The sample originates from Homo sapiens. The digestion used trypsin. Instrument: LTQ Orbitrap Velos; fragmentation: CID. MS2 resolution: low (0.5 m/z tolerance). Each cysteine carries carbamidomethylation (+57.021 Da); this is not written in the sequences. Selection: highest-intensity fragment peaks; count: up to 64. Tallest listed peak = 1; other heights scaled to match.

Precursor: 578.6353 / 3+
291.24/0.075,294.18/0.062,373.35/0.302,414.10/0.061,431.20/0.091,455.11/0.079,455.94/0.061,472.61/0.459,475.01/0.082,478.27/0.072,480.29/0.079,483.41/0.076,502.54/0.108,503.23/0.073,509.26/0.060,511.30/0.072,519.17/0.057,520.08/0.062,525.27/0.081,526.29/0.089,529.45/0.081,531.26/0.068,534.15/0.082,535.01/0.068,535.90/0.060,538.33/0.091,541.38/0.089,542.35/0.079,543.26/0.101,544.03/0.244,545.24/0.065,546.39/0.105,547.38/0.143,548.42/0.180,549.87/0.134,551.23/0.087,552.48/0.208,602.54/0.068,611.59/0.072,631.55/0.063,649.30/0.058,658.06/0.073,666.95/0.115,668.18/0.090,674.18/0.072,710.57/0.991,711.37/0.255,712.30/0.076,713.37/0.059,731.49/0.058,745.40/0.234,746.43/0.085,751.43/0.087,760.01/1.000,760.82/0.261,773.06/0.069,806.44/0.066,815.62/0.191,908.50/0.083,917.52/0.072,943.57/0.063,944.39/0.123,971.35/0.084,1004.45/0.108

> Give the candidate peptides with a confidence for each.
NTVSQSISGDPEIDK[Label:13C(6)15N(2)]K[Label:13C(6)15N(2)]
Posterior probability: 99%

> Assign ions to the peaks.
291.24 [y2], 745.40 [y6], 917.52 [y8], 1004.45 [y9], 666.95 [y12²⁺], 710.57 [y13²⁺], 760.01 [y14²⁺], 544.03 [b11²⁺], 373.35 [y10³⁺ or y6²⁺], 746.43 [y6 M+1]

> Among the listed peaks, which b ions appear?
b11.